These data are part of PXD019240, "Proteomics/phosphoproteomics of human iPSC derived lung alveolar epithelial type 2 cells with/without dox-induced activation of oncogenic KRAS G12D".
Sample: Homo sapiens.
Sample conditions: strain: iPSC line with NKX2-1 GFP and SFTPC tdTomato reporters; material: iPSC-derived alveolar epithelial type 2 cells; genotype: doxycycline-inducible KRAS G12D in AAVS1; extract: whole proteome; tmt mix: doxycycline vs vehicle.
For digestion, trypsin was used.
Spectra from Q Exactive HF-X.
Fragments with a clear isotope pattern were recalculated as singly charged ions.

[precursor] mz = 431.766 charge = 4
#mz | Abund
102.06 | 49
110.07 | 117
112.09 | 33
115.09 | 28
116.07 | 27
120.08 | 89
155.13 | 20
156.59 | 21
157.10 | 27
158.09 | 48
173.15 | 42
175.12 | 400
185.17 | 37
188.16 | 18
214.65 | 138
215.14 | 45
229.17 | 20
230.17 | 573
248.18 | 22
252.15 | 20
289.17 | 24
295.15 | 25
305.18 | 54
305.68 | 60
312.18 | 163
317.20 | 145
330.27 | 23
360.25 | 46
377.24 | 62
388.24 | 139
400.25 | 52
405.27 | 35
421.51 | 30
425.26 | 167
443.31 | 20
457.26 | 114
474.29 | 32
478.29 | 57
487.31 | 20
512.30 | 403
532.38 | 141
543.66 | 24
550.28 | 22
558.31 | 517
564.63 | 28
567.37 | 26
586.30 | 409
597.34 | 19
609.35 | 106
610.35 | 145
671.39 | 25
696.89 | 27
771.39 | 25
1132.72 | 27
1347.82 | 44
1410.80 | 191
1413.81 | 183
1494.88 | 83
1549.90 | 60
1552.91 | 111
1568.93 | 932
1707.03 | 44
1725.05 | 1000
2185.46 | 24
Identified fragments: 102.06 (E immonium) | 112.09 (R-NH3 immonium) | 120.08 (F immonium) | 158.09 (y1-NH3) | 175.12 (y1) | 230.17 (whole tag) | 377.24 (b1) | 478.29 (b2) | 532.38 (y2) | 1132.72 (y6) | 1347.82 (y8)
Rank 1: (+229.16)-FTNGGK(+229.16)EK(+229.16)R
Confidence: 90%
Modified residues: a TMT 6/10/11-plex tag on the N-terminus, a TMT 6/10/11-plex tag on K6 and a TMT 6/10/11-plex tag on K8
Molecular formula: C68[13C]12H133N18[15N]3O20
Calculated mass: 1723.0349 Da
Protein: NADH dehydrogenase [ubiquinone] 1 alpha subcomplex subunit 1 (NDUFA1, O15239)
Species: Homo sapiens
Observed mass: 1723.035 Da